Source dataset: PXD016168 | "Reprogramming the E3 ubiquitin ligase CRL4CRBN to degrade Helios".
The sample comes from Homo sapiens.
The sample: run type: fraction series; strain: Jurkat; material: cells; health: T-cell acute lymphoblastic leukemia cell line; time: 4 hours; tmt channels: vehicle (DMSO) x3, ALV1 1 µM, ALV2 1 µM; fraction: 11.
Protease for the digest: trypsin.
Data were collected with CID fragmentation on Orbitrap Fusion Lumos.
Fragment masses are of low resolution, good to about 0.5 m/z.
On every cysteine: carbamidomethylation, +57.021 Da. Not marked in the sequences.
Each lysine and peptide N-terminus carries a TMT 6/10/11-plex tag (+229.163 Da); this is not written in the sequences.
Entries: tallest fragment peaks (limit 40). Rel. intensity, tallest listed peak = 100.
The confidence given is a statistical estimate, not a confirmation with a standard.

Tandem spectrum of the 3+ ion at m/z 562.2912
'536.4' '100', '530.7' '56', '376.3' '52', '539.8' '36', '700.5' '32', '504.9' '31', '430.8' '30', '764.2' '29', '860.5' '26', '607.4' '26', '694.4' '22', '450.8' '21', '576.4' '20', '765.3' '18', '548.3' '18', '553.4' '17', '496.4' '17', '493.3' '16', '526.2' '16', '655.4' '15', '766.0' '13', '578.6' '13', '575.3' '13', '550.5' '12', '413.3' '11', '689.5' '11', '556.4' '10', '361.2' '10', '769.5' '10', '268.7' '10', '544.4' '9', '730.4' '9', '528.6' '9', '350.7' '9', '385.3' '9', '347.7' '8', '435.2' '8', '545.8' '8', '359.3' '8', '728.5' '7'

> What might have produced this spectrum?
{"VAQTACMSACK": "99%"}

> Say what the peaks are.
m/z 376.3: y1
m/z 536.4: y2
m/z 268.7: y2++
m/z 607.4: y3
m/z 694.4: y4
m/z 413.3: y5++
m/z 493.3: y6++
m/z 700.5: b5
m/z 350.7: b5++
m/z 860.5: b6
m/z 430.8: b6++
m/z 496.4: b7++
m/z 539.8: b8++
m/z 575.3: b9++
m/z 655.4: b10++
m/z 359.3: y1-NH3
m/z 530.7: b8-H2O++
m/z 556.4: parent-H2O+++

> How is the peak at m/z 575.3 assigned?
m/z 575.3 is identified as b9++, representing the first 9 residues (VAQTACMSA), charge 2+.

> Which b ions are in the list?
b5, b6, b7, b8, b9 and b10.

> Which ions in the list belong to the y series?
y1, y2, y3, y4, y5 and y6.

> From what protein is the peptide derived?
Exocyst complex component 6B (EXOC6B, Q9Y2D4), residues 663 to 673.